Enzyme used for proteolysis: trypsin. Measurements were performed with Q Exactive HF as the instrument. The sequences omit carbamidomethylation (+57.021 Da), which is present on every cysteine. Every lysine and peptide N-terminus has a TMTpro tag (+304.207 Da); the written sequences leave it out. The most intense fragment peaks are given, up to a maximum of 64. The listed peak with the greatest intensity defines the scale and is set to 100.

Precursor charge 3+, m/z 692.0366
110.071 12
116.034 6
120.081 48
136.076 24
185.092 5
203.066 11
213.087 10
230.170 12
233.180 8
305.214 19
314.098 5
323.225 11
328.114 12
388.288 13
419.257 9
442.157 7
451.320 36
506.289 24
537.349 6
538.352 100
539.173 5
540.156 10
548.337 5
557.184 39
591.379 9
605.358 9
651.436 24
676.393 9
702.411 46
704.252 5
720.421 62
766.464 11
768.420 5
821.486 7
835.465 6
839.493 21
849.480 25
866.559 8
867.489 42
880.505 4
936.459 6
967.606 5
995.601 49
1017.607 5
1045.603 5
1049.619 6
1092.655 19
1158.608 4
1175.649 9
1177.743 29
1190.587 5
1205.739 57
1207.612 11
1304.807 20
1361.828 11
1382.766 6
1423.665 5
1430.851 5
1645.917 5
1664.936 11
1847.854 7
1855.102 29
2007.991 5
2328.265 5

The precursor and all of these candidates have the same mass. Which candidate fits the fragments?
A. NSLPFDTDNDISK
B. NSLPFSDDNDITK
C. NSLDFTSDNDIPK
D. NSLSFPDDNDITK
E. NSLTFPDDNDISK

Option E, NSLTFPDDNDISK. Compare the matched b and y ions: 8 for A, 3 for B, 3 for C, 3 for D and 11 for E.

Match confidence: very strong
Labelled peaks:
* 120.081 = immonium F
* 185.092 = int(PD-CO)
* 213.087 = int(PD)
* 305.214 = intact tag
* 328.114 = int(PDD)
* 419.257 = b1
* 442.157 = int(PDDN)
* 451.320 = y1
* 506.289 = b2
* 538.352 = y2
* 557.184 = int(PDDND)
* 591.379 = a3
* 651.436 = y3
* 702.411 = b4-H2O
* 720.421 = b4
* 766.464 = y4
* 839.493 = a5
* 849.480 = b5-H2O
* 867.489 = b5
* 880.505 = y5
* 1190.587 = y8-NH3
* 1207.612 = y8
* 1423.665 = b10